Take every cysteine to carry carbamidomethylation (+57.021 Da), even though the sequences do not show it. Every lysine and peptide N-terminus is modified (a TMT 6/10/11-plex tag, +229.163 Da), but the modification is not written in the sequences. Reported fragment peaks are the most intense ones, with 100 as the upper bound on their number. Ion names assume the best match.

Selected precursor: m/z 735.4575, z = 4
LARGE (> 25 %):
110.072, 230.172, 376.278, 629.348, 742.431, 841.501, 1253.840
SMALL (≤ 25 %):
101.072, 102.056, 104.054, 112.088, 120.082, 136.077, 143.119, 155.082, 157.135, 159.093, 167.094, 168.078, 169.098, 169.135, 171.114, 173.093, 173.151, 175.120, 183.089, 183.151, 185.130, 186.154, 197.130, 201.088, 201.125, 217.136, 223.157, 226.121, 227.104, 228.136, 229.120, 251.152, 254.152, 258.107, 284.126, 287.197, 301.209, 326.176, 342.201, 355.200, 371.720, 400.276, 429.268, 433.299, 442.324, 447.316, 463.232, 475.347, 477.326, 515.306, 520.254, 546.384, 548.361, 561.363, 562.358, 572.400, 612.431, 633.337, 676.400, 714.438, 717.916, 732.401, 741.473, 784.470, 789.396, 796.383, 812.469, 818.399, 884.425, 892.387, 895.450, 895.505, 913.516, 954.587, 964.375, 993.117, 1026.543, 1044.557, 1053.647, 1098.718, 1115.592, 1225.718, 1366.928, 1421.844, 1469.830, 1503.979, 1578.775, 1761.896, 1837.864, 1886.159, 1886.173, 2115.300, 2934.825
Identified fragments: 376.278 -> y1 +K, 475.347 -> y2 +V, 572.400 -> y3 +P, 1253.840 -> y7, 1366.928 -> y8 +L, 1503.979 -> y9 +H, 1886.159 -> y13, 993.117 -> y14(2+) +V, 287.197 -> b1 +G, 400.276 -> b2 +L, 515.306 -> b3 +D, 629.348 -> b4 +N, 742.431 -> b5 +I, 841.501 -> b6 +V, 954.587 -> b7 +I, 1053.647 -> b8 +V, 714.438 -> a5, 155.082 -> int(GP), 169.135 -> int(PV-CO), 197.130 -> int(PV), 201.125 -> int(LD-CO), 223.157 -> int(HL-CO), 227.104 -> int(PE), 228.136 -> int(NI), 229.120 -> int(LD), 251.152 -> int(HL), 254.152 -> int(VGP), 284.126 -> int(GPE), 463.232 -> int(PEVH), 102.056 -> E immonium, 110.072 -> H immonium, 230.172 -> tag ion
Top hit: GLDNIVIVGPEVHLPLNKPVK
Reliability: confident
Mods: only the fixed ones
Molecular formula: C128[13C]12H235N30[15N]3O34
Monoisotopic mass: 2937.7988 Da
Explained intensity: 57%
Backbone bonds with an ion: 14 of 20
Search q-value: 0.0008
Protein match: cytochrome-c oxidase (coxM, Q0JZI0)
Species: Cupriavidus necator
Observed mass: 2937.801 Da

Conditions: Taxonomy: Cupriavidus necator H16. Recorded for this sample: strain: H16; material: cells. Digest: trypsin. The mass spectrometer was Q Exactive. These are deconvoluted peaks, so an ion of higher charge, the precursor included, can appear at its 1+ m/z.